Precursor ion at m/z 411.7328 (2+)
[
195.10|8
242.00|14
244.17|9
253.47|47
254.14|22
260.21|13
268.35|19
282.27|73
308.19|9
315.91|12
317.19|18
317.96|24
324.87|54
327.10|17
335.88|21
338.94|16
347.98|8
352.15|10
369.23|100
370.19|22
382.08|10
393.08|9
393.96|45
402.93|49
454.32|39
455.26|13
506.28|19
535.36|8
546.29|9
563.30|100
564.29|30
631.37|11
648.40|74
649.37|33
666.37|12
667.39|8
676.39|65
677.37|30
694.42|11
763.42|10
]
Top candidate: RPDHGIK (high, 99%)
Modified residues: none; Theoretical neutral mass: 821.4508 Da; Precursor error: +0.3 ppm; Intensity explained: 57%; Cleavages seen: 6 of 6; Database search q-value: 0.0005; Measured neutral mass: 821.451 Da
Peak labels: 260.21 = y2; 317.19 = y3; 454.32 = y4; 666.37 = y6; 254.14 = b2; 369.23 = b3; 506.28 = b4; 563.30 = b5; 282.27 = b5(2+); 676.39 = b6; 352.15 = b3-17; 546.29 = b5-17; 402.93 = p-18(2+); 370.19 = b3 iso1; 455.26 = y4 iso1; 564.29 = b5 iso1; 677.37 = b6 iso1

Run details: Sample conditions: organism: enrichment culture (Acetobacterium wieringae and Comamonas sp.); material: cells; medium: H2/bicarbonate minimal medium; treatment: no isoprene; time: 10 days. Digestion protease: trypsin. Fragmentation was carried out by HCD, with Orbitrap Fusion Lumos as the instrument. The fragment scans are low resolution (about ±0.5 m/z).